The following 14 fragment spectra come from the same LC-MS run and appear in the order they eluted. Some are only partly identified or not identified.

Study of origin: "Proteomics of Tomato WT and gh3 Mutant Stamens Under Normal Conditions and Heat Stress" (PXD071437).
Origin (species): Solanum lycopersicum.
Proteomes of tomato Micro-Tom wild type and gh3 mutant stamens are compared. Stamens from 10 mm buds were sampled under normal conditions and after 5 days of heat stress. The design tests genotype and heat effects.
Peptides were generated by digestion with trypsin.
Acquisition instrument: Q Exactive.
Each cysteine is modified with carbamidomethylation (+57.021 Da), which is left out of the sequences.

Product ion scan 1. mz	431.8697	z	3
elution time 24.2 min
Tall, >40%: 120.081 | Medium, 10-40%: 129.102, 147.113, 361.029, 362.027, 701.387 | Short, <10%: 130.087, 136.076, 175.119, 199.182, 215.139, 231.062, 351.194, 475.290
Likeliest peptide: FDDTNPEAEKK (90%)
Peak labels: 120.081 -> F immonium, 701.387 -> y6, 129.102 -> y1-H2O, 147.113 -> y1, 475.290 -> y4, 130.087 -> y1-NH3, 351.194 -> y6^2, 231.062 -> internal-DD

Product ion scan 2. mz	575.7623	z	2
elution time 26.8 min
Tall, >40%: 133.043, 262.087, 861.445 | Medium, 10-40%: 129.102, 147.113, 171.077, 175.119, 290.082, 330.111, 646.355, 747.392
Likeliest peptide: CENTATLGER (90%)
Peak labels: 861.445 -> y8, 262.087 -> a2, 133.043 -> a1, 175.119 -> y1, 290.082 -> b2, 646.355 -> y6, 747.392 -> y7

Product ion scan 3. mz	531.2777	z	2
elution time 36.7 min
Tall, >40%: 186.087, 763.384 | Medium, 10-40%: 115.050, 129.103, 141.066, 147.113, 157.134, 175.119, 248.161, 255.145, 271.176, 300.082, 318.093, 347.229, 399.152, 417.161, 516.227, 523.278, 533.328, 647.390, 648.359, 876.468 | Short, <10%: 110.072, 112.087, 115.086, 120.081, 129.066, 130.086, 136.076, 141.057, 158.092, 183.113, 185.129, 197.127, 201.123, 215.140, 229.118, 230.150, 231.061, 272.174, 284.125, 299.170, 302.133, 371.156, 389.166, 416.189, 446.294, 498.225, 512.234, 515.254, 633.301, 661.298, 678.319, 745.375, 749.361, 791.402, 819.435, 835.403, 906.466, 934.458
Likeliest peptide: GGAIDDSVVTK (99%)
Peak labels: 763.384 -> y7, 186.087 -> b3, 248.161 -> y2, 347.229 -> y3, 157.134 -> internal-AI-CO, 648.359 -> y6, 417.161 -> internal-DDSV, 129.103 -> y1-H2O, 876.468 -> y8, 147.113 -> y1, 271.176 -> a4, 533.328 -> y5, 318.093 -> internal-DDS, 300.082 -> internal-DDS-H2O, 115.050 -> b2, 201.123 -> internal-VT, 158.092 -> a3, 230.150 -> y2-H2O, 745.375 -> y7-H2O, 130.086 -> y1-NH3, 185.129 -> internal-AI, 302.133 -> internal-DSV, 183.113 -> internal-VT-H2O, 446.294 -> y4, 284.125 -> internal-DSV-H2O, 229.118 -> internal-ID, 299.170 -> b4, 129.066 -> internal-GA, 231.061 -> internal-DD

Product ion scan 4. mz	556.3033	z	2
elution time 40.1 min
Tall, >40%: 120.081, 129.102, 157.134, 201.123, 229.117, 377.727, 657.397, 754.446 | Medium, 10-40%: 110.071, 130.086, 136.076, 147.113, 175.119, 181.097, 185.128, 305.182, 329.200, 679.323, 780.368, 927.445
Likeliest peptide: VEEPPTVNVK (90%)
Peak labels: 754.446 -> y7, 229.117 -> b2, 201.123 -> a2, 657.397 -> y6, 129.102 -> y1-H2O, 377.727 -> y7^2, 147.113 -> y1, 329.200 -> y6^2, 130.086 -> y1-NH3

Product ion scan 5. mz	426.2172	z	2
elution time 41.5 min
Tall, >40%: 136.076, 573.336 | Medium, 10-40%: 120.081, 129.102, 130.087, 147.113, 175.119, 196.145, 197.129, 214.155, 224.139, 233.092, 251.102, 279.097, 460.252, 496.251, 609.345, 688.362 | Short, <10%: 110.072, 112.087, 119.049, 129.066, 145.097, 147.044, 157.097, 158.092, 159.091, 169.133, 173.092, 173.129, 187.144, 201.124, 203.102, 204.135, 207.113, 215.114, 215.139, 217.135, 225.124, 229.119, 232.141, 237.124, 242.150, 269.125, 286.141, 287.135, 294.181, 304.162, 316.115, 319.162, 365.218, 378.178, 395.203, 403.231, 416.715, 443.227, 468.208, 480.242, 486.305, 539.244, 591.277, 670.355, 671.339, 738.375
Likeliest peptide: YDLGVER (99%)
Peak labels: 136.076 -> Y immonium, 573.336 -> y5, 460.252 -> y4, 688.362 -> y6, 175.119 -> y1, 251.102 -> a2, 129.102 -> internal-GV-CO, 279.097 -> b2, 287.135 -> y2-NH3, 158.092 -> y1-NH3, 304.162 -> y2, 670.355 -> y6-H2O, 403.231 -> y3, 286.141 -> internal-DLG, 443.227 -> y4-NH3, 201.124 -> internal-DL-CO, 157.097 -> internal-GV, 229.119 -> internal-DL, 112.087 -> R-NH3 immonium, 671.339 -> y6-NH3

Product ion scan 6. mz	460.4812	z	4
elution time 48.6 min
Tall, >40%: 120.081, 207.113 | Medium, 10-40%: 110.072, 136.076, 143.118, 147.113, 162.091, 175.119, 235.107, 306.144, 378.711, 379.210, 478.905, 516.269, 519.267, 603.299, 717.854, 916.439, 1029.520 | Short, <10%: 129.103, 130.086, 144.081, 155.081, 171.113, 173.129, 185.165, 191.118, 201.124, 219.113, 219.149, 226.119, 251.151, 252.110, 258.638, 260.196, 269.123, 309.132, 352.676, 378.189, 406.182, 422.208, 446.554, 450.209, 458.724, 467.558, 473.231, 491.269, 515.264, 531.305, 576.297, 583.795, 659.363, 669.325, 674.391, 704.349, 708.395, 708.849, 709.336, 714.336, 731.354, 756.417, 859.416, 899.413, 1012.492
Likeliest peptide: SFAVPGNHLGQQSHGFR (99%)
Peak labels: 207.113 -> a2, 120.081 -> F immonium, 143.118 -> internal-AV-CO, 235.107 -> b2, 916.439 -> y8, 478.905 -> y13^3, 379.210 -> y3, 110.072 -> H immonium, 717.854 -> y13^2, 175.119 -> y1, 1029.520 -> y9, 516.269 -> y4, 306.144 -> b3, 603.299 -> y5, 519.267 -> internal-PGNHL, 406.182 -> internal-PGNH, 731.354 -> y6, 458.724 -> y8^2, 515.264 -> y9^2, 583.795 -> y10^2, 669.325 -> y12^2, 171.113 -> internal-AV, 155.081 -> internal-PG, 269.123 -> internal-PGN, 709.336 -> y13-NH3^2, 309.132 -> internal-GNH, 258.638 -> y4^2, 252.110 -> internal-NH, 899.413 -> y8-NH3, 446.554 -> y12^3, 219.113 -> internal-FA, 859.416 -> y7, 708.849 -> y13-H2O^2, 251.151 -> internal-HL, 714.336 -> y6-NH3, 1012.492 -> y9-NH3, 450.209 -> y8-NH3^2, 191.118 -> internal-FA-CO

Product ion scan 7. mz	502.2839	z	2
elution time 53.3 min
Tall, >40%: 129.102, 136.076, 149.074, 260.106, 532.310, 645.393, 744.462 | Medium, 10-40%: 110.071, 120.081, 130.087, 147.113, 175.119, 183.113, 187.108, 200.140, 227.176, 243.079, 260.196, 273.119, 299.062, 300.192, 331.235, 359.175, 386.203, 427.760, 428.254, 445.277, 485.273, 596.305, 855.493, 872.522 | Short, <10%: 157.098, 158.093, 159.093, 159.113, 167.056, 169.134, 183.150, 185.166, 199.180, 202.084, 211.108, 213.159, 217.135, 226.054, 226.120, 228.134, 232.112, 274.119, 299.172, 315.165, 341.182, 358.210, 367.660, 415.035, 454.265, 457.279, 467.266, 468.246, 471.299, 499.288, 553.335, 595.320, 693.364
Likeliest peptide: MQVLSNALK (99%)
Peak labels: 744.462 -> y7, 260.106 -> b2, 645.393 -> y6, 532.310 -> y5, 129.102 -> y1-H2O, 243.079 -> b2-NH3, 147.113 -> y1, 386.203 -> internal-LSNA, 855.493 -> y8-NH3, 260.196 -> y2, 273.119 -> internal-SNA, 427.760 -> y8-H2O^2, 130.087 -> y1-NH3, 300.192 -> internal-VLS, 331.235 -> y3, 200.140 -> internal-QV-CO, 359.175 -> b3, 445.277 -> y4, 872.522 -> y8, 428.254 -> y4-NH3, 228.134 -> internal-QV, 185.166 -> internal-VL-CO, 232.112 -> a2, 202.084 -> internal-SN, 299.172 -> internal-NAL, 315.165 -> internal-LSN, 213.159 -> internal-VL

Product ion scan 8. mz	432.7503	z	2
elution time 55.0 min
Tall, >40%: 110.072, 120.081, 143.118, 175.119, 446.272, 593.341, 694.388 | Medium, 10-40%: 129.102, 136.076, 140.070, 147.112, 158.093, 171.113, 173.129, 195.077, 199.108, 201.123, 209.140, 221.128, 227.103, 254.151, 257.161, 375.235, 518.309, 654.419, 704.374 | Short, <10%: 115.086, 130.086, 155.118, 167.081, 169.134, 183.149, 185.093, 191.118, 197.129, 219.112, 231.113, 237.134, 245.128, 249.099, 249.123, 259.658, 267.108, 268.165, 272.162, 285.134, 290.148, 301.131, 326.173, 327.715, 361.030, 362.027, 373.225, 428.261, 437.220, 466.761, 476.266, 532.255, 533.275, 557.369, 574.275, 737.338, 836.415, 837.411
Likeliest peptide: GLTFATVR (99%)
Peak labels: 120.081 -> F immonium, 446.272 -> y4, 143.118 -> a2, 175.119 -> y1, 593.341 -> y5, 694.388 -> y6, 221.128 -> internal-TF-CO, 171.113 -> b2, 173.129 -> internal-TV-CO, 375.235 -> y3, 201.123 -> internal-TV, 254.151 -> b3-H2O, 158.093 -> y1-NH3, 257.161 -> y2-NH3, 249.123 -> internal-TF, 219.112 -> internal-FA, 231.113 -> internal-TF-H2O, 428.261 -> y4-H2O, 191.118 -> internal-FA-CO, 272.162 -> b3

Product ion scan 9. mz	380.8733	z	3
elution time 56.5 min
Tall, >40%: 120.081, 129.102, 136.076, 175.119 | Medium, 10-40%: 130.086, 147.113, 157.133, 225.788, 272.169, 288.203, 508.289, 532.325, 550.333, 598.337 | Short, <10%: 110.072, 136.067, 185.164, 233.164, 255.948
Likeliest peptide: KFEVEGYLR (90%)
Peak labels: 136.076 -> Y immonium, 175.119 -> y1, 120.081 -> F immonium, 508.289 -> y4, 288.203 -> y2

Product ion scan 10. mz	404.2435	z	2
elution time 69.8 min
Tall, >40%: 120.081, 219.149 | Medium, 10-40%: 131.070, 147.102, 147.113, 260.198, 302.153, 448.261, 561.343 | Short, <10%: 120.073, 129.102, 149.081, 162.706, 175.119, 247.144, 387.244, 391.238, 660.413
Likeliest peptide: FVIGMIK (99%)
Peak labels: 120.081 -> F immonium, 219.149 -> a2, 561.343 -> y5, 448.261 -> y4, 302.153 -> internal-IGM, 260.198 -> y2, 147.113 -> y1, 129.102 -> y1-H2O, 660.413 -> y6, 391.238 -> y3, 247.144 -> b2

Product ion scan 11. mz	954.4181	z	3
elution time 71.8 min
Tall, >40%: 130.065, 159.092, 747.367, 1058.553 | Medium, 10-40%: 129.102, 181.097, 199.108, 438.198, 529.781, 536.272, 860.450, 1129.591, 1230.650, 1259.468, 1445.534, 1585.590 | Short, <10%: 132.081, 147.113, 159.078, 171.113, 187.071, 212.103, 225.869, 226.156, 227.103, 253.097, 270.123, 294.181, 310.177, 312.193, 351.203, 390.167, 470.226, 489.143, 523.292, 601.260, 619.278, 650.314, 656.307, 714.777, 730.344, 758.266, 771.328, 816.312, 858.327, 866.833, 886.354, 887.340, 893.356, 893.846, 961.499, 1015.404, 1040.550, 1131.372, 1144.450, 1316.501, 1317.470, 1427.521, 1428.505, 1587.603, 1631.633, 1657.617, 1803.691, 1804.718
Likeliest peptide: KPEDWDDEEDGEWTAPTIPNPEYK (99%)
Peak labels: 747.367 -> y6, 1058.553 -> y9, 159.092 -> W immonium, 1445.534 -> b12, 536.272 -> y4, 1129.591 -> y10, 129.102 -> y1-H2O, 529.781 -> y9^2, 181.097 -> internal-PT-H2O, 860.450 -> y7, 1259.468 -> b10, 438.198 -> internal-PNPE, 199.108 -> internal-PT, 1230.650 -> y11, 212.103 -> internal-PN, 310.177 -> y2, 294.181 -> internal-PTI-H2O, 1427.521 -> b12-H2O, 1316.501 -> b11, 1803.691 -> b15, 961.499 -> y8, 771.328 -> b6, 1144.450 -> b9, 227.103 -> b4-NH3^2, 1015.404 -> b8, 390.167 -> internal-PEY, 730.344 -> y6-NH3, 470.226 -> b4, 816.312 -> b13^2, 601.260 -> internal-PNPEY, 886.354 -> b7, 1631.633 -> b13, 758.266 -> internal-PEDWDD, 866.833 -> b14^2, 171.113 -> internal-PT-CO, 159.078 -> internal-GE-CO, 312.193 -> internal-PTI, 650.314 -> y5, 187.071 -> internal-GE, 656.307 -> b5, 1040.550 -> y9-H2O, 147.113 -> y1, 1428.505 -> b12-NH3, 858.327 -> b14-NH3^2, 523.292 -> internal-PTIPN, 893.846 -> b15-NH3^2, 893.356 -> b15-H2O^2, 226.156 -> b2

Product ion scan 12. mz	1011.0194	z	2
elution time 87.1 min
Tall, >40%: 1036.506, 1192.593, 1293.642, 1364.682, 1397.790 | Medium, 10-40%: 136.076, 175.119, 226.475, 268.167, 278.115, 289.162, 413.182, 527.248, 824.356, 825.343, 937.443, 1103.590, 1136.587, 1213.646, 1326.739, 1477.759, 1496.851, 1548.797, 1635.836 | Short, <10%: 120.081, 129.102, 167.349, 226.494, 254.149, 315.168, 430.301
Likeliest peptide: INSASAIATGVVLGSFEDNR (99%)
Peak labels: 1364.682 -> y13, 1293.642 -> y12, 1192.593 -> y11, 1036.506 -> y9, 824.356 -> y7, 289.162 -> y2, 937.443 -> y8, 1477.759 -> y14, 527.248 -> b6-NH3, 1548.797 -> y15, 1635.836 -> y16, 175.119 -> y1, 315.168 -> b3, 120.081 -> F immonium

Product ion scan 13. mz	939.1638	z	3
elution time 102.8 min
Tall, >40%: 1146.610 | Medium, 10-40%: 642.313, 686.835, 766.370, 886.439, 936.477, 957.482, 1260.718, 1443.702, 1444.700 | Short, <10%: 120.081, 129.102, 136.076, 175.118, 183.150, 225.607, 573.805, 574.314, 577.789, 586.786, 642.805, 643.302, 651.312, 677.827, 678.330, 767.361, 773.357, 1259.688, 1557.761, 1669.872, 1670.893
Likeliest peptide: RGEADLMLAGGTEAAIIPIGLGGFVACR (45%); or RGEADLMIAGGTEAAIIPIGLGGFVACR (45%)
The sequence fits with Ile and with Leu.
Peak labels (first sequence): 1146.610 -> y11, 886.439 -> b8, 1444.700 -> b15 M+1, 1443.702 -> b15, 686.835 -> b14^2, 936.477 -> y9, 642.313 -> b6, 957.482 -> b9, 766.370 -> y7, 678.330 -> b14-NH3^2, 651.312 -> b13^2, 643.302 -> b13-NH3^2 M+1, 773.357 -> b7, 577.789 -> b12-H2O^2, 120.081 -> F immonium, 1669.872 -> b17, 1259.688 -> y12, 677.827 -> b14-H2O^2, 642.805 -> b13-NH3^2, 573.805 -> y11^2, 175.118 -> y1, 586.786 -> b12^2

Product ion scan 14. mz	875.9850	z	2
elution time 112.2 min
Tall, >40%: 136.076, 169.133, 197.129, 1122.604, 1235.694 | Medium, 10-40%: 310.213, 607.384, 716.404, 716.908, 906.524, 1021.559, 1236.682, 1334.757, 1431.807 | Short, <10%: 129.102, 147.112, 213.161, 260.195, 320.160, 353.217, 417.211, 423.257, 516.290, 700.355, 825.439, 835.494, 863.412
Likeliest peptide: VGYPVITDALDALYLK (99%)
Peak labels: 136.076 -> Y immonium, 169.133 -> internal-PV-CO, 1235.694 -> y11, 1122.604 -> y10, 197.129 -> internal-PV, 1021.559 -> y9, 1431.807 -> y13, 310.213 -> internal-PVI, 607.384 -> y5, 716.908 -> y13^2 M+1, 1334.757 -> y12, 716.404 -> y13^2, 906.524 -> y8, 835.494 -> y7, 147.112 -> y1, 320.160 -> b3, 417.211 -> b4, 260.195 -> y2, 423.257 -> y3, 516.290 -> b5, 129.102 -> a2, 213.161 -> internal-VI